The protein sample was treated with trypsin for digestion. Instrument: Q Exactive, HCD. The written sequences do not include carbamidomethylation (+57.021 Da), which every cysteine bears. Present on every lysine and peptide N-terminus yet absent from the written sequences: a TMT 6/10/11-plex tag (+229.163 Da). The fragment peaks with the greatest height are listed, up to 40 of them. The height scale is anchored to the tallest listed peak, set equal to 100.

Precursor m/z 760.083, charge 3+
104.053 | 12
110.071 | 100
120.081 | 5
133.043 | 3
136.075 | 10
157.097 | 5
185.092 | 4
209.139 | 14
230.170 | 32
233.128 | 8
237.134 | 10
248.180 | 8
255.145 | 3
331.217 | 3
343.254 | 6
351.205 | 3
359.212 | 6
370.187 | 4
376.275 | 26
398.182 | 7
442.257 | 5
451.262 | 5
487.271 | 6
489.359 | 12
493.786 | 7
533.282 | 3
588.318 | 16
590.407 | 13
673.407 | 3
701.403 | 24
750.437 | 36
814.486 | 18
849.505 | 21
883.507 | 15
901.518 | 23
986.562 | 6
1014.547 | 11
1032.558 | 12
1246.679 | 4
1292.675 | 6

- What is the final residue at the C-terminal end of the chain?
  Lysine, symbol K.

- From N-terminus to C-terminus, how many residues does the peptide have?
  15 residues in total.

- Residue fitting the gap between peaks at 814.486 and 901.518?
  A gap of 87.032 fits serine (S), residue mass 87.032.

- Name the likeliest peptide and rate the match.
  EQTLISMPYHVCTLK
Reliability: 0.99

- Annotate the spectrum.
  - imm M, 104.053
- imm H, 110.071
- imm C(cam), 133.043
- imm Y, 136.075
- internal HV-CO, 209.139
- cleaved tag, 230.170
- internal HV, 237.134
- a1, 331.217
- b1, 359.212
- y1, 376.275
- internal PYH, 398.182
- b2, 487.271
- y2, 489.359
- y6^2, 493.786
- b3, 588.318
- y3, 590.407
- a4, 673.407
- b4, 701.403
- y4, 750.437
- b5, 814.486
- y5, 849.505
- b6-H2O, 883.507
- b6, 901.518
- y6, 986.562
- b7-H2O, 1014.547
- b7, 1032.558
- y8, 1246.679
- b9, 1292.675

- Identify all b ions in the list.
  b1, b2, b3, b4, b5, b6, b7 and b9.